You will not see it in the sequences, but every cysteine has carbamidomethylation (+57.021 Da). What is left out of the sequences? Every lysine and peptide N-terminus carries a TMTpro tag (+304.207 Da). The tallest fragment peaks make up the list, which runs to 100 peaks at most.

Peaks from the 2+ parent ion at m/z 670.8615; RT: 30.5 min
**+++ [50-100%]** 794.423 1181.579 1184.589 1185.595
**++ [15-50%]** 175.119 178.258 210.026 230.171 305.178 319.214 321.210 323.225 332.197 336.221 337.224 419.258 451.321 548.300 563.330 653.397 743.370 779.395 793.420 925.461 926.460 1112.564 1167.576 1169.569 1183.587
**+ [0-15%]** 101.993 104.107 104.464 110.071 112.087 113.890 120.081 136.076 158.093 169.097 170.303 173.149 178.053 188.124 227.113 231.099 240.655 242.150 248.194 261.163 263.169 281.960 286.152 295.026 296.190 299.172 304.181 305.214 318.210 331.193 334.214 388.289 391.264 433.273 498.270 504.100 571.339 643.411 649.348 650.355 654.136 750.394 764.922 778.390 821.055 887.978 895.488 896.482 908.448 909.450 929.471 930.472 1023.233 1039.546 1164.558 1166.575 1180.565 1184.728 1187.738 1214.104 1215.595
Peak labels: y1 175.119, y4 563.330, y6 793.420, y7 908.448, b1 433.273, b2 548.300, b3 649.348, b4 778.390, b5 925.461, y1-NH3 158.093, y2-NH3 286.152, a4 750.394, R-NH3 immonium 112.087, F immonium 120.081, whole tag 305.214
Proposed peptide: QDTEFIQR 85% / another sequence or form 15%
Explained intensity: 16%
Bonds covered: 6 of 7
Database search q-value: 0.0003
Measured neutral mass: 1339.708 Da

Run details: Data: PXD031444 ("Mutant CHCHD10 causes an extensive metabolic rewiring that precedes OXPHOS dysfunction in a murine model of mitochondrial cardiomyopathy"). Biological source: Mus musculus. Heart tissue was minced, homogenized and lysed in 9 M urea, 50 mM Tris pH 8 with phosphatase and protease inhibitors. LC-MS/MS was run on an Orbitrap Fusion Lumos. The sample: material: heart. Digested with trypsin. How were the spectra acquired? On Orbitrap Fusion Lumos, using HCD.